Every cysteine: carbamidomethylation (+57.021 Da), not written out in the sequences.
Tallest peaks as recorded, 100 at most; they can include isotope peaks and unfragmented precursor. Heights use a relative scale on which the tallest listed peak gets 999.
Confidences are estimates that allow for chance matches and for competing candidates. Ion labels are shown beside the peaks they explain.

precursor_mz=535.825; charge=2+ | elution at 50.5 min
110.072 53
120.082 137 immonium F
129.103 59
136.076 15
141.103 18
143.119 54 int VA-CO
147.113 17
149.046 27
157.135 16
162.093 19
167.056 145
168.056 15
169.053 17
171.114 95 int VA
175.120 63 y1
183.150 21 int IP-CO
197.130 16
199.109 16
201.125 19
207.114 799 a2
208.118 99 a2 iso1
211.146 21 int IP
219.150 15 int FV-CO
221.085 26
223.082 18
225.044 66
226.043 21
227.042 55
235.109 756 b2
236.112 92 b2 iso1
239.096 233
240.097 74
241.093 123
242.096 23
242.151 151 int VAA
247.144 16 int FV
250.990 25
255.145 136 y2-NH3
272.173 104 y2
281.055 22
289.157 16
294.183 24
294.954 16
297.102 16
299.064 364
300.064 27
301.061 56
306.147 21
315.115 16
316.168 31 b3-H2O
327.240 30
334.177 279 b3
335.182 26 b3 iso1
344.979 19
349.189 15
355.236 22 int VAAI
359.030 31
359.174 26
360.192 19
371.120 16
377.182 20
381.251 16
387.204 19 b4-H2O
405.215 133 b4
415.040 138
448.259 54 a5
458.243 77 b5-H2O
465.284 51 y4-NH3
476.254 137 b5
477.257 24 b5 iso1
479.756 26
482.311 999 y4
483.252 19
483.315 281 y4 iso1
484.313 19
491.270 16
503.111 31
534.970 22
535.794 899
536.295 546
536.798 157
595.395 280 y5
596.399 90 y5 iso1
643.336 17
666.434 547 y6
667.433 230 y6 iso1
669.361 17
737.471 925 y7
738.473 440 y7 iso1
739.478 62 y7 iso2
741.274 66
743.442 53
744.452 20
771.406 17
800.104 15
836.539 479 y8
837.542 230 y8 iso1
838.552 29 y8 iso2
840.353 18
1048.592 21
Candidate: SFVAAIPLPR
Posterior probability: 99%
Formula: C51H83N13O12
Calculated mass: 1069.6284 Da
Organism: Homo sapiens

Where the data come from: Species of origin: Homo sapiens. Precursor fragmentation: HCD.